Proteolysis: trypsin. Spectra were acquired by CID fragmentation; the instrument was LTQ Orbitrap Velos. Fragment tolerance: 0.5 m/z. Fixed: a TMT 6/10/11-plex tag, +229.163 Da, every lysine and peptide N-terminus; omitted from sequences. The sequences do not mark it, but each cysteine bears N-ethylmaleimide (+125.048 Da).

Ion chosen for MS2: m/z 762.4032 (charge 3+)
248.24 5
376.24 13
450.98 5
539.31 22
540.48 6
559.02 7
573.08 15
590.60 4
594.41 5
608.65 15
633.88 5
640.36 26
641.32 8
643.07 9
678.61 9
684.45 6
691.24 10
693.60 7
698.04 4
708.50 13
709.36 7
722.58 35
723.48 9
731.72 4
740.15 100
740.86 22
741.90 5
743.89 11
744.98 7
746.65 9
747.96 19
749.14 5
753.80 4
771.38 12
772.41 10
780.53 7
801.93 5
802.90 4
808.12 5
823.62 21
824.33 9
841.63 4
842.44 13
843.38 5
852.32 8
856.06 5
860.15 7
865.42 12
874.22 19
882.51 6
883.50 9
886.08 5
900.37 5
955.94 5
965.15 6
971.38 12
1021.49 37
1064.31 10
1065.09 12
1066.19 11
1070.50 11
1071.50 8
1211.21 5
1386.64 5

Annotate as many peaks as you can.
y1 376.24
y2 539.31
y3 640.36
y4 771.38
y5 842.44
y6 1070.50
y9++ 693.60
y10++ 743.89
y14++ 971.38
b6 900.37
b6++ 450.98
b8++ 573.08
b9++ 608.65
b10++ 722.58
b12++ 823.62
b13++ 874.22
b14++ 955.94
y5-H2O 824.33
y9-H2O++ 684.45
b6-H2O 882.51
b6-NH3 883.50
b13-NH3++ or b13-H2O++ 865.42
y2 M+1 540.48
y3 M+1 641.32
y5 M+1 843.38
y6 M+1 1071.50

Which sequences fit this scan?
DRQGLTPFACAMTYK (0.99)

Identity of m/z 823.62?
The m/z 823.62 peak is b12++, meaning the first 12 residues (DRQGLTPFACAM), charge 2+.

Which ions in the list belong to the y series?
y1, y2, y3, y4, y5, y6, y9, y10 and y14.

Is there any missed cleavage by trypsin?
Cleavage did not occur after R2; the total is 1.